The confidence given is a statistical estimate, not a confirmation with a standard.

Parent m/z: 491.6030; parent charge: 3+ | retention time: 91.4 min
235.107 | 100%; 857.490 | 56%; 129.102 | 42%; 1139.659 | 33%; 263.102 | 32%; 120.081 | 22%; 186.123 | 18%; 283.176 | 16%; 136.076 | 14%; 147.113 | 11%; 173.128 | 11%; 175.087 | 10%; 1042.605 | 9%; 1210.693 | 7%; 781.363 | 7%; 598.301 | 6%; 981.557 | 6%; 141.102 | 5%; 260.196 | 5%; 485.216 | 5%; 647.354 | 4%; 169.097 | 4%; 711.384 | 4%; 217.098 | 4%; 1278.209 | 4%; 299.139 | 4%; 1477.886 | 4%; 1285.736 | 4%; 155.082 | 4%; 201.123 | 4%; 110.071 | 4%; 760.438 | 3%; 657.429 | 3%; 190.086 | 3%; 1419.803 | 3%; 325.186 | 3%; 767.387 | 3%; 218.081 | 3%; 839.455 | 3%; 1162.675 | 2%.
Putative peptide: DFAPGKPLNC[Carbamidomethyl]IIK
Reliability: 0.99
PTMs: carbamidomethylation on C10; Calculated mass: 1471.7857 Da; Precursor error: +1.0 ppm; Explained intensity: 81%; Cleavages seen: 8 of 12; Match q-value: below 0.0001; From protein: Aconitate hydratase, mitochondrial (Aco2, Q9ER34); Residues: 731-743; Precursor neutral mass: 1471.787 Da; Order taken from the database: D1-F2, G5-K6, N9-I11
Peak assignments:
m/z 235.107: a2
m/z 857.490: y7
m/z 129.102: y1-H2O
m/z 1139.659: y10
m/z 263.102: b2
m/z 120.081: imm F
m/z 186.123: GK internal
m/z 283.176: PGK internal
m/z 147.113: y1
m/z 1042.605: y9
m/z 1210.693: y11
m/z 598.301: b6-H2O
m/z 141.102: AP-CO internal
m/z 260.196: y2
m/z 485.216: PLNC[Carbamidomethyl] internal
m/z 647.354: y5
m/z 169.097: AP internal
m/z 711.384: PLNC[Carbamidomethyl]II internal
m/z 155.082: PG internal
m/z 760.438: y6
m/z 325.186: PLN internal

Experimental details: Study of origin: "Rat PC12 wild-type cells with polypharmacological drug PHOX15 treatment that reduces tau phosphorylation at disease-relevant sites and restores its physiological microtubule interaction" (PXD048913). The sample material stems from Rattus norvegicus. The proteins had been digested by trypsin. Mass spectrometer used: Q Exactive.